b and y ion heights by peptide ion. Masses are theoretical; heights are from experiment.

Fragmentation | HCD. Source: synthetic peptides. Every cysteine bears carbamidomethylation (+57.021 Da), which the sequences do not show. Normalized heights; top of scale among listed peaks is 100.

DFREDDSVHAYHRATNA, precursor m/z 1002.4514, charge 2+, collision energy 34
263.10	4	b2
419.20	7	b3
520.75	3	y9++
532.28	9	y5
548.25	14	b4
551.23	4	b9++
586.75	4	b10++
663.27	53	b5
668.28	2	b11++
669.34	11	y6
736.81	4	b12++
778.30	58	b6
793.35	3	y14++
814.86	8	b13++
832.41	15	y7
865.33	3	b7
871.40	5	y15++
900.91	12	b15++
903.44	14	y8
944.94	100	y16++
957.93	6	b16++
964.40	6	b8
1040.50	15	y9
1101.46	5	b9
1139.57	3	y10
1172.50	3	b10
1226.60	28	y11
1341.63	10	y12
1456.66	2	y13

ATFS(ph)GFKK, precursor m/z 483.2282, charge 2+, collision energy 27
147.11	71	y1
173.09	100	b2
275.21	14	y2
397.19	25	y6++
447.71	59	y7++
479.30	21	y4
646.30	36	y5
793.36	39	y6
894.41	10	y7

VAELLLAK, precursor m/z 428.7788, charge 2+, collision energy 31
147.11	23	y1
171.11	71	b2
218.15	49	y2
222.66	1	y4++
300.16	12	b3
331.23	57	y3
413.24	3	b4
444.32	34	y4
557.40	38	y5
686.44	85	y6
757.48	100	y7